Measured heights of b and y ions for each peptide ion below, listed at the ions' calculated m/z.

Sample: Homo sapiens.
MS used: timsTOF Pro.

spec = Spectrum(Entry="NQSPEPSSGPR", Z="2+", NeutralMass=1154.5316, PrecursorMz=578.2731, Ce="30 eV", peak_list={243.109: (60, "b2"), 503.257: (34, "y5"), 556.236: (64, "b5"), 600.310: (54, "y6"), 729.353: (52, "y7"), 826.405: (100, "y8"), 913.437: (72, "y9")})

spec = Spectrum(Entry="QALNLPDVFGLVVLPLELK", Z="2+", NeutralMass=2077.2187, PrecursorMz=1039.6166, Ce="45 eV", peak_list={313.187: (100, "b3"), 427.230: (27, "b4"), 540.314: (60, "b5"), 599.376: (59, "y5"), 712.460: (60, "y6"), 811.529: (64, "y7"), 851.462: (48, "b8"), 1080.703: (42, "y10"), 1227.771: (63, "y11"), 1267.704: (69, "b12"), 1538.919: (40, "y14")})

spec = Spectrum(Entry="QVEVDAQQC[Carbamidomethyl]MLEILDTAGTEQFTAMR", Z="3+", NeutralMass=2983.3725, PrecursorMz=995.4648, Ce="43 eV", peak_list={306.159: (63, "y2"), 357.177: (100, "b3"), 377.197: (5, "y3"), 456.245: (76, "b4"), 478.244: (47, "y4"), 520.745: (70, "y9(2+)"), 556.264: (60, "y10(2+)"), 571.272: (41, "b5"), 606.788: (49, "y11(2+)"), 625.313: (46, "y5"), 642.309: (41, "b6"), 720.843: (10, "y13(2+)"), 753.371: (75, "y6"), 770.368: (40, "b7"), 882.414: (36, "y7"), 898.427: (53, "b8"), 898.448: (59, "y16(2+)"), 963.969: (46, "y17(2+)"), 983.461: (64, "y8"), 1040.483: (72, "y9"), 1058.457: (43, "b9"), 1111.520: (37, "y10"), 1172.042: (36, "y20(2+)"), 1189.498: (31, "b10"), 1212.568: (48, "y11"), 1302.582: (28, "b11"), 1327.595: (10, "y12"), 1431.624: (27, "b12"), 1440.679: (33, "y13"), 1544.708: (55, "b13"), 1553.763: (18, "y14"), 1682.805: (41, "y15")})

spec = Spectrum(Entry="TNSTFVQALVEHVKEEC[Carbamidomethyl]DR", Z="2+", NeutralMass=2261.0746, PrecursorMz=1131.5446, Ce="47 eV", peak_list={450.177: (10, "y3"), 579.219: (75, "y4"), 708.262: (46, "y5"), 778.373: (79, "b7"), 836.357: (100, "y6"), 935.425: (65, "y7"), 1061.563: (52, "b10"), 1072.484: (46, "y8"), 1201.527: (8, "y9"), 1300.595: (28, "y10"), 1327.664: (47, "b12")})

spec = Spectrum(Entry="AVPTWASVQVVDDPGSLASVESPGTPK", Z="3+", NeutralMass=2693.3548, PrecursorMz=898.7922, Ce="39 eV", peak_list={626.330: (43, "b6"), 663.849: (90, "y14(2+)"), 715.362: (9, "y7"), 812.430: (72, "b8"), 814.430: (52, "y8"), 901.463: (66, "y9"), 940.489: (100, "b9"), 972.500: (9, "y10"), 1085.584: (21, "y11"), 1138.625: (70, "b11"), 1163.582: (33, "y23(2+)"), 1326.690: (51, "y14")})

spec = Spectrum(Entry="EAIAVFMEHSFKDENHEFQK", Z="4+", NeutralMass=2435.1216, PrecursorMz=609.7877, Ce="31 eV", peak_list={314.171: (19, "b3"), 422.240: (44, "y3"), 551.282: (32, "y4"), 587.778: (46, "y9(2+)"), 631.345: (35, "b6"), 631.797: (100, "b11(2+)"), 688.341: (58, "y5"), 704.828: (49, "y11(2+)"), 762.385: (45, "b7"), 773.358: (29, "y12(2+)"), 802.384: (15, "y6"), 837.879: (49, "y13(2+)"), 903.399: (31, "y14(2+)"), 931.427: (46, "y7"), 976.933: (50, "y15(2+)"), 1026.468: (37, "y16(2+)"), 1046.454: (12, "y8"), 1061.986: (34, "y17(2+)")})

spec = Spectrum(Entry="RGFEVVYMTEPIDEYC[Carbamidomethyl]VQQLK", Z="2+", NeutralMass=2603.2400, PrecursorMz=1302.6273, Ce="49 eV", peak_list={516.314: (46, "y4"), 615.382: (76, "y5"), 1067.519: (100, "y8"), 1212.572: (98, "b10"), 1295.630: (71, "y10"), 1392.683: (76, "y11"), 1422.709: (58, "b12")})

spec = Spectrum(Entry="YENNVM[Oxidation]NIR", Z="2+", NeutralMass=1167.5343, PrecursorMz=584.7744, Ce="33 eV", peak_list={293.113: (67, "b2"), 521.199: (55, "b4"), 549.281: (42, "y4"), 620.267: (100, "b5"), 648.350: (35, "y5"), 762.393: (67, "y6"), 767.303: (54, "b6"), 876.436: (51, "y7"), 1005.478: (53, "y8")})

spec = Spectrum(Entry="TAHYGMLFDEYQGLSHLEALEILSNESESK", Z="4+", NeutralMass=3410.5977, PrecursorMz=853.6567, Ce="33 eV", peak_list={390.672: (39, "y7(2+)"), 450.219: (44, "y4"), 518.732: (12, "b9(2+)"), 530.236: (19, "b5"), 579.262: (30, "y5"), 583.253: (37, "b10(2+)"), 624.820: (42, "y11(2+)"), 660.338: (49, "y12(2+)"), 661.276: (29, "b6"), 693.305: (25, "y6"), 724.859: (3, "y13(2+)"), 728.814: (17, "b12(2+)"), 774.360: (23, "b7"), 780.337: (100, "y7"), 813.867: (37, "b14(2+)"), 893.421: (51, "y8"), 893.447: (44, "y16(2+)"), 921.429: (29, "b8"), 978.500: (46, "y18(2+)"), 1006.505: (65, "y9"), 1036.456: (32, "b9"), 1042.529: (22, "y19(2+)"), 1046.975: (41, "b18(2+)"), 1082.494: (84, "b19(2+)"), 1135.548: (23, "y10"), 1139.036: (22, "b20(2+)"), 1165.498: (17, "b10"), 1188.582: (20, "y21(2+)"), 1203.557: (42, "b21(2+)"), 1260.099: (37, "b22(2+)"), 1316.641: (48, "b23(2+)")})

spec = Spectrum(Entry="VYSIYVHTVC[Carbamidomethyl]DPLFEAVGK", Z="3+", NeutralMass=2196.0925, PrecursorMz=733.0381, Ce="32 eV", peak_list={263.139: (71, "b2"), 374.240: (53, "y4"), 463.255: (39, "b4"), 650.351: (50, "y6"), 669.313: (46, "b11(2+)"), 736.864: (57, "y13(2+)"), 763.435: (28, "y7"), 860.488: (44, "y8"), 867.930: (62, "y15(2+)"), 924.472: (40, "y16(2+)"), 963.493: (4, "b8"), 967.988: (100, "y17(2+)"), 975.515: (32, "y9"), 1049.519: (40, "y18(2+)"), 1135.545: (37, "y10"), 1337.620: (28, "b11")})

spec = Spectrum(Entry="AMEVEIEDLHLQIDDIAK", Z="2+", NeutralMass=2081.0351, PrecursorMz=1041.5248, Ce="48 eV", peak_list={332.127: (100, "b3"), 431.196: (46, "b4"), 446.261: (65, "y4"), 560.238: (72, "b5"), 561.288: (42, "y5"), 673.323: (47, "b6"), 674.372: (5, "y6"), 802.430: (36, "y7"), 915.515: (66, "y8"), 1030.476: (35, "b9"), 1052.573: (42, "y9"), 1165.658: (29, "y10"), 1167.535: (39, "b10"), 1280.684: (22, "y11"), 1409.727: (61, "y12"), 1521.762: (26, "b13"), 1522.811: (55, "y13")})

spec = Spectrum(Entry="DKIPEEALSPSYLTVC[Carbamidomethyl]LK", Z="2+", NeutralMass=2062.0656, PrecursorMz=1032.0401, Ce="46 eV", peak_list={244.129: (87, "b2"), 357.213: (100, "b3"), 420.228: (78, "y3"), 583.309: (34, "b5"), 620.344: (59, "y5"), 712.351: (44, "b6"), 733.428: (8, "y6"), 783.388: (19, "b7"), 896.472: (53, "b8"), 896.491: (41, "y7"), 983.504: (29, "b9"), 983.523: (36, "y8"), 1080.557: (34, "b10"), 1080.576: (30, "y9"), 1167.608: (36, "y10"), 1280.692: (58, "y11"), 1544.784: (7, "b14")})

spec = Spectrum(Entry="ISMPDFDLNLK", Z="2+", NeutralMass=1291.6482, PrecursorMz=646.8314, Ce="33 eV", peak_list={374.240: (49, "y3"), 487.324: (49, "y4"), 602.351: (53, "y5"), 749.419: (33, "y6"), 806.339: (55, "b7"), 864.446: (77, "y7"), 961.499: (100, "y8"), 1092.539: (20, "y9"), 1179.571: (14, "y10")})